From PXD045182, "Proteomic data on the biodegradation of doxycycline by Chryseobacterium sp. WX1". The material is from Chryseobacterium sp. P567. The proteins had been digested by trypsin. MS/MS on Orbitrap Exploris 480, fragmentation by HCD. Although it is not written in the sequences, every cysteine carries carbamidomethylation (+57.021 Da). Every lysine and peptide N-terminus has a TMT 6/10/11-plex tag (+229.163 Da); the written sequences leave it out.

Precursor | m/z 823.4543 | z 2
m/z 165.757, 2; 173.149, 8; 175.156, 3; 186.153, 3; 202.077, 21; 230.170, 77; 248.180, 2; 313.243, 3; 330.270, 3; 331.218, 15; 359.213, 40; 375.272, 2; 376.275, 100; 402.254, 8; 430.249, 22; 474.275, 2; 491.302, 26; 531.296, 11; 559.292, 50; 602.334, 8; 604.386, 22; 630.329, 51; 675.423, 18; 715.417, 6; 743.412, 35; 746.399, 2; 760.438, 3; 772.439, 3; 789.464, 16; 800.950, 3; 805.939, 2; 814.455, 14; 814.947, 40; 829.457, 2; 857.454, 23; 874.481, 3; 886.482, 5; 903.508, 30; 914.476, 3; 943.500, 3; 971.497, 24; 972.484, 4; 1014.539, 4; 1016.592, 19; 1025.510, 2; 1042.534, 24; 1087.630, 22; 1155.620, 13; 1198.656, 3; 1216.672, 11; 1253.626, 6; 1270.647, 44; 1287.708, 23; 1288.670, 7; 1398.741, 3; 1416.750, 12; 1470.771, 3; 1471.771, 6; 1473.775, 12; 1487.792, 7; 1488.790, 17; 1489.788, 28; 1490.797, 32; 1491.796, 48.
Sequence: EAEALNNALDK, probability 90%
Mass error: -9.0 ppm | Intensity explained: 77% | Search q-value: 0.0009 | Measured neutral mass: 1644.894 Da
Identified fragments: 230.170 -> cleaved tag | 331.218 -> a1 | 359.213 -> b1 | 376.275 -> y1 | 402.254 -> a2 | 430.249 -> b2 | 474.275 -> y2-NH3 | 491.302 -> y2 | 531.296 -> a3 | 559.292 -> b3 | 602.334 -> a4 | 604.386 -> y3 | 630.329 -> b4 | 675.423 -> y4 | 715.417 -> a5 | 743.412 -> b5 | 772.439 -> y5-NH3 | 789.464 -> y5 | 814.455 -> parent-H2O^2+ | 814.947 -> parent-NH3^2+ | 829.457 -> a6 | 857.454 -> b6 | 886.482 -> y6-NH3 | 903.508 -> y6 | 943.500 -> a7 | 971.497 -> b7 | 1014.539 -> a8 | 1016.592 -> y7 | 1025.510 -> b8-NH3 | 1042.534 -> b8 | 1087.630 -> y8 | 1155.620 -> b9 | 1198.656 -> y9-H2O | 1216.672 -> y9 | 1253.626 -> b10-NH3 | 1270.647 -> b10 | 1287.708 -> y10